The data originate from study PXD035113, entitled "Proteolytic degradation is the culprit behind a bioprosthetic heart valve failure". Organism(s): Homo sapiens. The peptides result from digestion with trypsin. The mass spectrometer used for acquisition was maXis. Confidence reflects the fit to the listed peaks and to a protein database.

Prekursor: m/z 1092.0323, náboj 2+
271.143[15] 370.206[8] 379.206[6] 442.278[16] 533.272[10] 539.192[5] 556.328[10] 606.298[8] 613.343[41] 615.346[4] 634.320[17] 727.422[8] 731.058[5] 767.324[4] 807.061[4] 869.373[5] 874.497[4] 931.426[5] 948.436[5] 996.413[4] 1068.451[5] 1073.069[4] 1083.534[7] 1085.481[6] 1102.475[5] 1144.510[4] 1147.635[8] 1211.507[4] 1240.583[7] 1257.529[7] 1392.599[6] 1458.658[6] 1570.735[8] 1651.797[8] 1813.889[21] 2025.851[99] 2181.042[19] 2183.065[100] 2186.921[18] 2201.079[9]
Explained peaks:
271.143 b2
370.206 b3
442.278 y4
533.272 b4
539.192 YTC[Carbamidomethyl]N internal
556.328 y5
613.343 y6
634.320 b5
948.436 y17-NH3++
1083.534 prec-NH3++
1257.529 b10
1570.735 b13
1813.889 y16
2183.065 prec
Candidate: [Carbamidomethyl]-NVVYTC[Carbamidomethyl]NEGYSLIGNPVAR, weak